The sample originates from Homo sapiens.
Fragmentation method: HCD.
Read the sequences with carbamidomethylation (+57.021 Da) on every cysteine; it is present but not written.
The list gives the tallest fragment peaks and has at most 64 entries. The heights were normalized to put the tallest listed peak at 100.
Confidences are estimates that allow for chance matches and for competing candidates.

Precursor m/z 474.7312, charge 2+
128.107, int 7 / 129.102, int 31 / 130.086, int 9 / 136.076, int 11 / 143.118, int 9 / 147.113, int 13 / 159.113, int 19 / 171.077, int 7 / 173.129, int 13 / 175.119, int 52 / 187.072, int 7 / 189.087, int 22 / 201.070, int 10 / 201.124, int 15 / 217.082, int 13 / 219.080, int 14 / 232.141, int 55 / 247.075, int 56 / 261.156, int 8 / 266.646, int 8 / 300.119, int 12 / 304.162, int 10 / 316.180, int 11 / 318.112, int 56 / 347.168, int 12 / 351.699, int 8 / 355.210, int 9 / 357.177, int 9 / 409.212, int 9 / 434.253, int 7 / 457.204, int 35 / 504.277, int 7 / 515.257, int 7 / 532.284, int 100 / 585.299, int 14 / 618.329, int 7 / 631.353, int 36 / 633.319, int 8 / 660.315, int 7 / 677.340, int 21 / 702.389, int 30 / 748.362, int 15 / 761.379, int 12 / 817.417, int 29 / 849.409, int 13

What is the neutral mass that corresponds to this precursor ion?
947.448 Da, obtained as 2 × (m/z − 1.00728).

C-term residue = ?
R (arginine).

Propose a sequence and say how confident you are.
MDAVGKDGR, 0.99

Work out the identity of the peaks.
175.119: y1+
187.072: internal-DA
219.080: a2+
232.141: y2+
247.075: b2+
266.646: y5++
316.180: y6++
318.112: b3+
347.168: y3+
351.699: y7++
409.212: y8++
515.257: y5-NH3+
532.284: y5+
631.353: y6+
702.389: y7+
817.417: y8+

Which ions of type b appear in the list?
b2 and b3.

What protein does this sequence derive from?
Carbamoyl-phosphate synthase [ammonia], mitochondrial (CPS1, P31327), residues 1178 to 1186.

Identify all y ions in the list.
y1, y2, y3, y5, y6, y7 and y8.

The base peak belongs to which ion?
That peak, m/z 532.284, is y5+: the last 5 residues (GKDGR), charge 1+.